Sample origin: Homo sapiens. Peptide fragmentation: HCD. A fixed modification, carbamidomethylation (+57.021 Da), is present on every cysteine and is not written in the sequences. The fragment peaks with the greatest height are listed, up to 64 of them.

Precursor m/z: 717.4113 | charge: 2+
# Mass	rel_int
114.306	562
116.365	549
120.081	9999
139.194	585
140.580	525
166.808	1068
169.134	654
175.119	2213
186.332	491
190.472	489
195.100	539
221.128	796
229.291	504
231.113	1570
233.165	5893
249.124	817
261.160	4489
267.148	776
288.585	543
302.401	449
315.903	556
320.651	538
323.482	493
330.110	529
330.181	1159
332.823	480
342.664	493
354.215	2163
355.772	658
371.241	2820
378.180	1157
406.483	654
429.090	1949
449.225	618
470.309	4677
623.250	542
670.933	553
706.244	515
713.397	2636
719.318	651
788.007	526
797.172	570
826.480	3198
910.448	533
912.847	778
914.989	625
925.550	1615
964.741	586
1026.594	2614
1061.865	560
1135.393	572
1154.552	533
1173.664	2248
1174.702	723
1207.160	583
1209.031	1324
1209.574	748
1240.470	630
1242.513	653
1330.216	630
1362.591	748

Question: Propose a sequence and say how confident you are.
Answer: LFFTVLQDVPVR, probability 0.99

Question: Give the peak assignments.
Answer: 120.081 is immonium F; 233.165 is a2; 470.309 is y4; 261.160 is b2; 826.480 is y7; 371.241 is y3; 713.397 is y6; 1026.594 is y9; 1173.664 is y10; 175.119 is y1; 354.215 is y3-NH3; 925.550 is y8; 231.113 is internal-FT-H2O; 249.124 is internal-FT; 221.128 is internal-FT-CO

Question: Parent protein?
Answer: Alpha-2-macroglobulin (A2M, P01023), residues 1429 to 1440.